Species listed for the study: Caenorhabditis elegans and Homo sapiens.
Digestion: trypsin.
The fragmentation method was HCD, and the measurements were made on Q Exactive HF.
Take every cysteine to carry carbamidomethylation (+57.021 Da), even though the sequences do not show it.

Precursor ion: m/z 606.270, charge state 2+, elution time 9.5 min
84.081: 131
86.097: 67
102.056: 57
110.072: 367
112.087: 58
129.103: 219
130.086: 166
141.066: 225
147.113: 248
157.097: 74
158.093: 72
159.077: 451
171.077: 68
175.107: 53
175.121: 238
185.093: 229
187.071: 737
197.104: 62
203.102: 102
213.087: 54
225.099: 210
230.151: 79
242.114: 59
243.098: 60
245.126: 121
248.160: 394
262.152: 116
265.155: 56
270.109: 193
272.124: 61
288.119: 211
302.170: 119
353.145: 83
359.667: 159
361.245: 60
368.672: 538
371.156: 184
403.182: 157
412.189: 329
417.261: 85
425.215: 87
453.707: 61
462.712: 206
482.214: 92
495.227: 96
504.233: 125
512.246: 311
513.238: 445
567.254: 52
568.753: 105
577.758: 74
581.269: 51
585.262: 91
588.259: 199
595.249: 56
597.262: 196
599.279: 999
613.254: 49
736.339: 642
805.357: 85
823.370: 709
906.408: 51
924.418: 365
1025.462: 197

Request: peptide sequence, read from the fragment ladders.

Converting the precursor at m/z 606.270 (2+) to neutral mass gives 1210.525 Da.

y series, C-terminal end first, starting from the mass of water plus a proton (19.018):
y1 175.121: +156.103 = R
y2 262.152: +87.031 = S
y3 425.215: +163.063 = Y
y4 512.246: +87.031 = S
y5 599.279: +87.033 = S
y6 736.339: +137.060 = H
y7 823.370: +87.031 = S
y8 924.418: +101.048 = T
y9 1025.462: +101.044 = T
The last y ion falls 186.07 short of MH+, which corresponds to possibly W, or A + D, or E + G

b ions, from the N-terminus, starting at a proton (1.007):
b? 187.071: +186.064 = possibly W, or A + D, or E + G
b? 288.119: +101.048 = T
b? 613.254: +325.135 = an unread stretch

That gives {186.064}TTSHSSYSR; these steps do not settle the rest.

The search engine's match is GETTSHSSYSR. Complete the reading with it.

GE weighs 186.064, for the gap of 186.064.
The peptide's calculated mass is 1210.521 Da.

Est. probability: 0.99
Fragment matches:
m/z 102.056: E immonium
m/z 110.072: H immonium
m/z 112.087: R-17 immonium
m/z 158.093: y(1)-17
m/z 159.077: a(2)
m/z 175.107: TT-28 internal
m/z 175.121: y(1)
m/z 185.093: TT-18 internal
m/z 187.071: b(2)
m/z 197.104: SH-28 internal
m/z 203.102: TT internal
m/z 225.099: SH internal
m/z 245.126: y(2)-17
m/z 262.152: y(2)
m/z 270.109: b(3)-18
m/z 288.119: b(3)
m/z 359.667: y(6)-18(2+)
m/z 368.672: y(6)(2+)
m/z 371.156: b(4)-18
m/z 403.182: y(7)-18(2+)
m/z 412.189: y(7)(2+)
m/z 425.215: y(3)
m/z 453.707: y(8)-18(2+)
m/z 462.712: y(8)(2+)
m/z 504.233: y(9)-18(2+)
m/z 512.246: y(4)
m/z 513.238: y(9)(2+)
m/z 568.753: y(10)-18(2+)
m/z 577.758: y(10)(2+)
m/z 581.269: y(5)-18
m/z 585.262: a(6)
m/z 595.249: b(6)-18
m/z 597.262: prec-18(2+)
m/z 599.279: y(5)
m/z 613.254: b(6)
m/z 736.339: y(6)
m/z 805.357: y(7)-18
m/z 823.370: y(7)
m/z 906.408: y(8)-18
m/z 924.418: y(8)
m/z 1025.462: y(9)